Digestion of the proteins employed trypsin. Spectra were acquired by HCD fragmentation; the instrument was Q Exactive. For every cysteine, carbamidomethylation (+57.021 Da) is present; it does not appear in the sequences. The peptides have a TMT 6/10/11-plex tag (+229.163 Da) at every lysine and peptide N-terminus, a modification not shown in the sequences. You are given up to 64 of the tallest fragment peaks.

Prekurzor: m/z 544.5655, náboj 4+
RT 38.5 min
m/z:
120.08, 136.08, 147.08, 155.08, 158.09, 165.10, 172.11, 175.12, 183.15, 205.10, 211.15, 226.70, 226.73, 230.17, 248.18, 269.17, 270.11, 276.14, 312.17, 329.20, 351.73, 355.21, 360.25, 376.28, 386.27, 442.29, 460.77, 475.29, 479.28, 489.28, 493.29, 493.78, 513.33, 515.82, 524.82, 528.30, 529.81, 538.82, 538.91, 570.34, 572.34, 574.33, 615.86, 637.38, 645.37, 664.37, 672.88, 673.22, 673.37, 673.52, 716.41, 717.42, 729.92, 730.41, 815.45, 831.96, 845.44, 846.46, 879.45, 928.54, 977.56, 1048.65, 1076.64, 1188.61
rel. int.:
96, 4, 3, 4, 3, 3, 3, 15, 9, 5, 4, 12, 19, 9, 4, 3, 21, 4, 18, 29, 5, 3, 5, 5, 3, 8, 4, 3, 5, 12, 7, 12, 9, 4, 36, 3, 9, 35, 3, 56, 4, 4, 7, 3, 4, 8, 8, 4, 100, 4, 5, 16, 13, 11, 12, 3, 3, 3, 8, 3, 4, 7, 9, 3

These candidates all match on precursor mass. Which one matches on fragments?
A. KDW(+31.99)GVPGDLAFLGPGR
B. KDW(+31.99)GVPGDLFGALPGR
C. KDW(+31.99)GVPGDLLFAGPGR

B; KDW(+31.99)GVPGDLFGALPGR.

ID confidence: 90%
What each peak is: 175.12 [y1] | 329.20 [y3] | 165.10 [y3++] | 442.29 [y4] | 513.33 [y5] | 570.34 [y6] | 717.42 [y7] | 351.73 [b2++] | 460.77 [b3++] | 977.56 [b4] | 489.28 [b4++] | 1076.64 [b5] | 538.82 [b5++] | 615.86 [b7++] | 673.37 [b8++] | 729.92 [b9++] | 831.96 [b11++] | 158.09 [y1-NH3] | 312.17 [y3-NH3] | 529.81 [b5-H2O++] | 664.37 [b8-H2O++] | 1048.65 [a5] | 155.08 [internal PG] | 183.15 [internal LP-CO] | 205.10 [internal FG] | 211.15 [internal LP] | 270.11 [internal PGD] | 276.14 [internal FGA] | 120.08 [imm. F] | 230.17 [tag ion] | 730.41 [b9++ iso1]